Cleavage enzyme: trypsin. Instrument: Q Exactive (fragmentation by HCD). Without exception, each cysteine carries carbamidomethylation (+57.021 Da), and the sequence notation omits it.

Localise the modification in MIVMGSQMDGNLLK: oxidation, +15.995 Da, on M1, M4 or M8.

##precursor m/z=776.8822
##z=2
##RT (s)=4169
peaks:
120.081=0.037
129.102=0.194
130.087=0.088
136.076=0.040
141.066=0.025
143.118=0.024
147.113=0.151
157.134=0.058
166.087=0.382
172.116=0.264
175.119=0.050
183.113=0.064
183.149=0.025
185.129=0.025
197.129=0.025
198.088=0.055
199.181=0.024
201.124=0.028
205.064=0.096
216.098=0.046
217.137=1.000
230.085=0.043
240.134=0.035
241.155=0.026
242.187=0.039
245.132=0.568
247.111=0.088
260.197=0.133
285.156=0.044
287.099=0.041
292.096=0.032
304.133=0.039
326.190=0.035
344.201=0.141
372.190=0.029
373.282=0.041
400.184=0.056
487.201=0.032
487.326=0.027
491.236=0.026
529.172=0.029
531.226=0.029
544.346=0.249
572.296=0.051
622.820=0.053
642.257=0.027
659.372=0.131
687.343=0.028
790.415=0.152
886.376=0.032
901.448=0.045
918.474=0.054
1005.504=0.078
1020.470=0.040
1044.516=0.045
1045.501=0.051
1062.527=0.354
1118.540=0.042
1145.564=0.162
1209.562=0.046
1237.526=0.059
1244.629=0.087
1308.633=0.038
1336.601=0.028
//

The site is M4, and the peptide is written MIVM(+15.99)GSQMDGNLLK. Ion evidence (b2 at 245.132, b3 at 344.201 and y11 at 1209.562) fits M4, not M1. y7 at 790.415, y9 at 1005.504 and y10 at 1062.527 will fit M4 but will not fit M8.

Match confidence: confident
Identified fragments: 217.14 is a2, 245.13 is b2, 1062.53 is y10, 544.35 is y5, 129.10 is y1-H2O, 1145.56 is y11-CH4SO, 790.42 is y7, 147.11 is y1, 344.20 is b3, 260.20 is y2, 659.37 is y6, 205.06 is int M(+15.99)G, 130.09 is y1-NH3, 247.11 is int VM(+15.99), 1244.63 is y12-CH4SO, 1005.50 is y9, 400.18 is int DGNL, 198.09 is int SQ-H2O, 918.47 is y8, 1045.50 is y10-NH3, 216.10 is int SQ, 1209.56 is y11, 901.45 is y8-NH3, 1044.52 is y10-H2O, 285.16 is int GNL, 287.10 is int DGN, 373.28 is y3, 242.19 is y2-H2O, 304.13 is int VM(+15.99)G, 1308.63 is y12, 326.19 is b3-H2O, 292.10 is int M(+15.99)GS, 487.33 is y4, 491.24 is b4